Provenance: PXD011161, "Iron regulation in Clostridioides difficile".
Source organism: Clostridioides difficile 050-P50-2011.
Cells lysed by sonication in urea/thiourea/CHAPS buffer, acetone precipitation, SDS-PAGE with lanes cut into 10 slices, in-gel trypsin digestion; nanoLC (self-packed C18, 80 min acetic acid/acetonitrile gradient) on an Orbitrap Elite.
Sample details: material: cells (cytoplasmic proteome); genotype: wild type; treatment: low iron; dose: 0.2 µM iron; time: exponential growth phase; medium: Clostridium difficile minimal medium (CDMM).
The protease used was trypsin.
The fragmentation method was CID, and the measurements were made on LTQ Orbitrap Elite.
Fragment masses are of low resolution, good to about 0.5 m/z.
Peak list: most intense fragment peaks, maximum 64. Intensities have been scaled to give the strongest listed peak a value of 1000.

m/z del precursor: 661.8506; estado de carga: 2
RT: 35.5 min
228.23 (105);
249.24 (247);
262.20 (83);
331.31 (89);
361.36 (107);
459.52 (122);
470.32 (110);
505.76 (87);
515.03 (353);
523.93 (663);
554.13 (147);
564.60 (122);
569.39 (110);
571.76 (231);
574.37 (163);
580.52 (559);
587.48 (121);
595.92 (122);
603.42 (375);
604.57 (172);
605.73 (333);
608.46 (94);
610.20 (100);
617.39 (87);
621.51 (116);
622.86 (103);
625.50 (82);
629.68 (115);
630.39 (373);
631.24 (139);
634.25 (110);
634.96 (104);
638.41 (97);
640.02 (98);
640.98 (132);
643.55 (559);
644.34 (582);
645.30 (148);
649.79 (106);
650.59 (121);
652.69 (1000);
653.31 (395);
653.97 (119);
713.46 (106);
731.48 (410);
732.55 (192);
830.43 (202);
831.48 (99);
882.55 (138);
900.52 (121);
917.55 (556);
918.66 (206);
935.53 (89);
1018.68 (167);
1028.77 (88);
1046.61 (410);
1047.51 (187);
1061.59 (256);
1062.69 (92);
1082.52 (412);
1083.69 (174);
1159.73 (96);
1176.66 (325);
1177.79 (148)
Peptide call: YLESVKNNIDK
Chance of being right: 0.99
Modifications: none
Elemental formula: C58H95N15O20
Calculated mass: 1321.6878 Da
Precursor error: -0.9 ppm
Share of listed intensity explained: 50%
Bonds covered: 8 of 10
Residues the ladder does not order: N7-I9
Matched peaks: a_2 (249.24), y_2 (262.20), y_8^2+ (459.52), y_9^2+ (523.93), b_5-18 (574.37), y_10^2+ (580.52), y_5 (603.42), y_5 13C (604.57), precursor-18^2+ (652.69), y_6-18 (713.46), y_6 (731.48), y_6 13C (732.55), y_7 (830.43), y_7 13C (831.48), y_8-17 (900.52), y_8 (917.55), y_8 13C (918.66), y_9 (1046.61), y_9 13C (1047.51), b_9 (1061.59), b_9 13C (1062.69), y_10 (1159.73), b_10 (1176.66), b_10 13C (1177.79)